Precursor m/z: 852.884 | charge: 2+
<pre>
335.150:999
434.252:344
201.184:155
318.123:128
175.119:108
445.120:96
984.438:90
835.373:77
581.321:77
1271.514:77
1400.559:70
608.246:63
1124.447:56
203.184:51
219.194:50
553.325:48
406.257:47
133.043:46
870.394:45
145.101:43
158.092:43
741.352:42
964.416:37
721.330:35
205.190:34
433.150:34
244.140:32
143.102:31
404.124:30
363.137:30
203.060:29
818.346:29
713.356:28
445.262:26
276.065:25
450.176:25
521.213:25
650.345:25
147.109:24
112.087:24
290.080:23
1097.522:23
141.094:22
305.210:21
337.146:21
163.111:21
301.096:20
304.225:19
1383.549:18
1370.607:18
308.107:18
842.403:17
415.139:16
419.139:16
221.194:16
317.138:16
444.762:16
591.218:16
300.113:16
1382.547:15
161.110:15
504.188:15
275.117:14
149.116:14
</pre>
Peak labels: 175.12 [y1 +R]; 335.15 [y2 +C[Carbamidomethyl]]; 450.18 [y3 +D]; 521.21 [y4 +A]; 608.25 [y5 +S]; 721.33 [y6 +L]; 835.37 [y7 +N]; 964.42 [y8 +E]; 1124.45 [y9 +C[Carbamidomethyl]]; 1271.51 [y10 +F]; 434.25 [b1 +[iTRAQ8plex]-E]; 581.32 [b2 +F]; 741.35 [b3 +C[Carbamidomethyl]]; 870.39 [b4 +E]; 984.44 [b5 +N]; 1097.52 [b6 +L]; 1370.61 [b9 +SAD]; 158.09 [y1-NH3]; 317.14 [y2-H2O]; 318.12 [y2-NH3]; 433.15 [y3-NH3]; 504.19 [y4-NH3]; 591.22 [y5-NH3]; 818.35 [y7-NH3]; 406.26 [a1]; 553.33 [a2]; 713.36 [a3]; 842.40 [a4]; 276.07 [internal-DC[Carbamidomethyl]]; 290.08 [internal-C[Carbamidomethyl]E]; 308.11 [internal-FC[Carbamidomethyl]]; 404.12 [internal-C[Carbamidomethyl]EN]; 112.09 [R-NH3 immonium]; 133.04 [C(cam) immonium]; 305.21 [cleaved tag]
Best candidate: [iTRAQ8plex]-EFC[Carbamidomethyl]ENLSADC[Carbamidomethyl]R (very strong, 99%)
Modified residues: an iTRAQ 8-plex tag on the N-terminus, carbamidomethylation on C3 and carbamidomethylation on C10 | Molecular formula: C62[13C]7H109N20[15N]O25S2 | Intensity explained: 74% | Backbone bonds with an ion: 10 of 10 | Observed mass: 1703.753 Da | Order taken from the database: none

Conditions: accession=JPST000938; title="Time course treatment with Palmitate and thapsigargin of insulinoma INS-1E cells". organism=Rattus rattus. Protease used: trypsin. MS/MS on LTQ Orbitrap Velos, fragmentation by HCD.